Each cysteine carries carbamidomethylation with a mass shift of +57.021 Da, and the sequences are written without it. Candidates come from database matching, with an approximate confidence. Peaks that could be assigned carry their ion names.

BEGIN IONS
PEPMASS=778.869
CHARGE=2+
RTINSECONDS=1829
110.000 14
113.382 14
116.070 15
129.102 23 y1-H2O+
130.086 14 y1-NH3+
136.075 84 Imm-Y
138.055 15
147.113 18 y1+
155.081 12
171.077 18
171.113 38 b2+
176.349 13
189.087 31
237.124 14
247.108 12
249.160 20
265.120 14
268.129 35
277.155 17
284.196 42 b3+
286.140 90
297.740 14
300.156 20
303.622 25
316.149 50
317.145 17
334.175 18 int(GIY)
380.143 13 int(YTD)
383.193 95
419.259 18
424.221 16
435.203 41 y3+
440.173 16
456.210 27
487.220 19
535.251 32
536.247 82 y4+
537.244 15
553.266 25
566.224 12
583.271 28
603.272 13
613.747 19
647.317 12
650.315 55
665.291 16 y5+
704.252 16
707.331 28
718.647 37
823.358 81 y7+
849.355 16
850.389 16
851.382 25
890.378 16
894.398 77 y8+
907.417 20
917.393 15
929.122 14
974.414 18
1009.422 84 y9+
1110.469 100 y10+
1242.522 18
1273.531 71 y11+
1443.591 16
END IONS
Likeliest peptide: IGIYTDAGTETCQK
Conf.: 99%
Mods: only the fixed ones | Molecular formula: C65H105N17O25S | From protein: Probable alpha-galactosidase (melA, Q55B10) | Protein positions: 108-121 | Organism: Dictyostelium discoideum

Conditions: The sample material stems from Dictyostelium discoideum. Conditions of this sample: material: culture supernatant (secretome); treatment: starvation; time: 6 h; medium: phosphate buffer-sorbitol with 100 µM CaCl2. Proteolysis: trypsin. What were the spectra measured on? Q Exactive.